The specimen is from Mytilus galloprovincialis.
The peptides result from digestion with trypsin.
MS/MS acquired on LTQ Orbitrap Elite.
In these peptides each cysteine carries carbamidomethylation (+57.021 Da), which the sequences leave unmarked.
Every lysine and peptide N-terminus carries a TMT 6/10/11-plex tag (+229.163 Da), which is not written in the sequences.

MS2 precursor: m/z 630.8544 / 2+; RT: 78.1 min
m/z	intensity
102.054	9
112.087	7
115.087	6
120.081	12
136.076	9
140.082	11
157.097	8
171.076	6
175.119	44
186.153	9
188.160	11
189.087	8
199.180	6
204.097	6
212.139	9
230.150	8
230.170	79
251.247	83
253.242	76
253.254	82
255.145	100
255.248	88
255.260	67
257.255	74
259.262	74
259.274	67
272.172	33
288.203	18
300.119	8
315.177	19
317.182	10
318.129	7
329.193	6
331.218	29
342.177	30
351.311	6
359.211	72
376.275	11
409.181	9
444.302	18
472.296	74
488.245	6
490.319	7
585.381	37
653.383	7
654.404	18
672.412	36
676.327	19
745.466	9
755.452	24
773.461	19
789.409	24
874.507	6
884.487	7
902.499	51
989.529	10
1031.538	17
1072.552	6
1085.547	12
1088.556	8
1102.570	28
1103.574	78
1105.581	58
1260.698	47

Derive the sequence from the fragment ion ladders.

With a charge of 2+, the precursor at m/z 630.8544 amounts to 1259.694 Da as a neutral molecule.

y ions in order from the C-terminus, measured from water plus a proton (19.018):
y1 175.119: +156.101 = R
y2 272.172: +97.053 = P
y4 488.245: +216.073 = a gap that could be D + T, or E + S
y6 676.327: +188.082 = a gap that could be S + T
y7 789.409: +113.082 = L/I
Intact peptide (MH+) less the final y ion: 471.29 = a gap that could be E + L/I, after taking off the terminal +229.16

b series, read from the N-terminus, beginning at a proton (1.007):
b1 359.211: +358.204 = E with the terminal +229.16
b2 472.296: +113.085 = L/I
b3 585.381: +113.085 = L/I
b4 672.412: +87.031 = S
b5 773.461: +101.049 = T
b6 902.499: +129.038 = E
b7 989.529: +87.030 = S
From the final b ion to the full peptide (MH+, water subtracted): 253.16 = a gap that could be P + R

This spectrum was matched to EIISTESPR, which has a computed mass of 1259.692 Da. The masses do not tell L from I, so that choice is not read from the ladders.

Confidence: very high
Peak assignments:
* 102.054 = imm. E
* 112.087 = imm. R-NH3
* 175.119 = y1
* 230.170 = whole tag
* 255.145 = y2-NH3
* 272.172 = y2
* 300.119 = int. STE-H2O
* 318.129 = int. STE
* 331.218 = a1
* 342.177 = y3-NH3
* 359.211 = b1
* 444.302 = a2
* 472.296 = b2
* 488.245 = y4
* 585.381 = b3
* 654.404 = b4-H2O
* 672.412 = b4
* 676.327 = y6
* 745.466 = a5
* 755.452 = b5-H2O
* 773.461 = b5
* 789.409 = y7
* 874.507 = a6
* 884.487 = b6-H2O
* 902.499 = b6
* 989.529 = b7
* 1260.698 = prec